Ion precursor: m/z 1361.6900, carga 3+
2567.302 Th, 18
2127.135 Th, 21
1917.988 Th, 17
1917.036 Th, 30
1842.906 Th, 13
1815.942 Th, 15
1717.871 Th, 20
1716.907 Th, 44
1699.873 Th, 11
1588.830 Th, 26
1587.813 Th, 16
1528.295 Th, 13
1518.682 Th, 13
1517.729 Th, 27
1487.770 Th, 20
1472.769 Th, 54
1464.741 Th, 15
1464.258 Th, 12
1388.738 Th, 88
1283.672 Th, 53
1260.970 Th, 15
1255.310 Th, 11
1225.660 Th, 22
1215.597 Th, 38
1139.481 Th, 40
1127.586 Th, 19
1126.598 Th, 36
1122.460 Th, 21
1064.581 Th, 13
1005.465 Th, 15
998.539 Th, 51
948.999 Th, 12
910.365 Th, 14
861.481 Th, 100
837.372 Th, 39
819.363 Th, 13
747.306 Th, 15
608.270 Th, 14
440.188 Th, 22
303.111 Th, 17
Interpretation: GMNPPSYYTQPAPIPNNNPITVQTVYVQHPITFLDR
ID confidence: probable
Alternatives: -
PTMs: none; Elemental formula: C186H280N48O54S; Monoisotopic mass: 4082.0360 Da; Error: +3.0 ppm; Intensity explained: 71%; Bonds covered: 15 of 35; Source protein: Lipopolysaccharide-induced tumor necrosis factor-alpha factor (LITAF, Q99732); Protein positions: 55-90; Organism: Homo sapiens; Precursor neutral mass: 4082.048 Da
Peak labels: 861.481 y7; 998.539 y8 +H; 1126.598 y9 +Q; 1225.660 y10 +V; 1388.738 y11 +Y; 1588.830 y13 +TV; 1716.907 y14 +Q; 1815.942 y15 +V; 1917.036 y16 +T; 2127.135 y18 +PI; 1283.672 y22 2+; 1472.769 y26 2+; 303.111 b3 +GMN; 747.306 b7; 910.365 b8 +Y; 1139.481 b10 +TQ; 1517.729 b14; 1699.873 y14-NH3; 1464.258 y26-NH3 2+; 1528.295 y27-NH3 2+; 1122.460 b10-NH3; 440.188 PNNN internal; 608.270 PPSYY internal

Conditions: Derived from Homo sapiens. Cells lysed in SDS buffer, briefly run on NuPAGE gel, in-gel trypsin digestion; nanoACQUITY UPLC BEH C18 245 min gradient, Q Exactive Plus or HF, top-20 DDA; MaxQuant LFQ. The peptides result from digestion with trypsin. Fragmentation by HCD.